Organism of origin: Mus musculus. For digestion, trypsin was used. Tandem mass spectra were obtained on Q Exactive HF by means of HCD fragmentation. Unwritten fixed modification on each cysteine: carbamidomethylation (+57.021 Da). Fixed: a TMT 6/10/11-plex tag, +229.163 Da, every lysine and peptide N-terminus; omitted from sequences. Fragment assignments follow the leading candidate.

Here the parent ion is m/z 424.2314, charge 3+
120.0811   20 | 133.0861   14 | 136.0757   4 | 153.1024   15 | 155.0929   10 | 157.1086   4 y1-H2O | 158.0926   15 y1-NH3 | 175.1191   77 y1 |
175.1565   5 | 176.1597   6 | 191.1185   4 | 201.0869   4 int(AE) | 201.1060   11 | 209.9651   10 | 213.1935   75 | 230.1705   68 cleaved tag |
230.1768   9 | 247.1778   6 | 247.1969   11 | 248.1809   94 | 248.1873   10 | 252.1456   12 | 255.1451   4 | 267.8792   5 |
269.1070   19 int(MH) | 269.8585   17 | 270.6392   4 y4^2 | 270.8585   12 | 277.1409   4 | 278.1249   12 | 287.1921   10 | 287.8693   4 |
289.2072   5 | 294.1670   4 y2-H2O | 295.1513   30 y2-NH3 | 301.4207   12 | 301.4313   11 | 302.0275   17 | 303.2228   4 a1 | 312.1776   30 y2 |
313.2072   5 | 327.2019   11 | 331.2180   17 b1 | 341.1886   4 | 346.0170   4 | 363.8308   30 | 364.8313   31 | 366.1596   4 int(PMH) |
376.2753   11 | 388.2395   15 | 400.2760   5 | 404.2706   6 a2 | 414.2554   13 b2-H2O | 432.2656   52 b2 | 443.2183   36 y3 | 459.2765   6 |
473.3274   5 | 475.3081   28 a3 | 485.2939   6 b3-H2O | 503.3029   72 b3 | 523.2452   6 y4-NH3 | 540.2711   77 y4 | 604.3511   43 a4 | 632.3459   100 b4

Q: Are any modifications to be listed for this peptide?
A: No, none to report.

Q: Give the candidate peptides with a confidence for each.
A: TTAEVPMHR
Chance of being right: 0.99